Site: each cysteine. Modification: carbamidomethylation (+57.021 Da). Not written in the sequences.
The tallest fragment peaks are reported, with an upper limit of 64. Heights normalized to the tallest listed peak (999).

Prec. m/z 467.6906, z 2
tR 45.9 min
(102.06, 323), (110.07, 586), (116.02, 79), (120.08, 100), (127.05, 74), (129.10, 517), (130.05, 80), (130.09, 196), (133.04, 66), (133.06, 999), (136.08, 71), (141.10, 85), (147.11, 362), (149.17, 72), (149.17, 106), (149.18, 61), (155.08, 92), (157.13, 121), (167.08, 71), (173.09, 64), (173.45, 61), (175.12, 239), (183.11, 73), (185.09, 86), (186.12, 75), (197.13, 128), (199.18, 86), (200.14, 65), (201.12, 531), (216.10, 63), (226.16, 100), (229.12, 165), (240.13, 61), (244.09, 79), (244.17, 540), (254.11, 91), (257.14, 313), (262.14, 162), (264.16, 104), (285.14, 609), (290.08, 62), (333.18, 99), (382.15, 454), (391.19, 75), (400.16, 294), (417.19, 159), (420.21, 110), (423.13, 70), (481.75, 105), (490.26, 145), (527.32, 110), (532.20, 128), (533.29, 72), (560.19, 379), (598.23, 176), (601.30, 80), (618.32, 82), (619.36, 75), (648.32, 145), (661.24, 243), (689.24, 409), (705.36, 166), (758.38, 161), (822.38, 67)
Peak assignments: immonium E at 102.06 | immonium H at 110.07 | immonium F at 120.08 | immonium C(cam) at 133.04 | y1 at 133.06 | y2-NH3 at 229.12 | a2 at 257.14 | b2 at 285.14 | b3-H2O at 382.15 | b3 at 400.16 | FDC internal at 423.13 | a4 at 532.20 | b4 at 560.19 | a5 at 661.24 | b5 at 689.24
Peptide candidates: {"HFDCEIN": "95%"}
Modified residues: only the fixed ones
Chemical formula: C39H55N11O14S
Precursor error: +1.7 ppm
Bond coverage: 5 of 6
Protein match: Formimidoylglutamase (hutG, Q8RFN0)
Location: 312-318
Observed mass: 933.367 Da
Order not fixed by the main ion series: H1-F2

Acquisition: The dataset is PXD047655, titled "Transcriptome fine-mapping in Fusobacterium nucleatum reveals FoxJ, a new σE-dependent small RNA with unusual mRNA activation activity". Sample from Fusobacterium nucleatum subsp. nucleatum ATCC 23726. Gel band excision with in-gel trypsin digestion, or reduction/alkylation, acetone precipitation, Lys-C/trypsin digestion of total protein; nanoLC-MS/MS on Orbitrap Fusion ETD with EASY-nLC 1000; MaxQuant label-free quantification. The protease here was trypsin. The peptide ions were fragmented by HCD; the mass spectrometer was Orbitrap Fusion.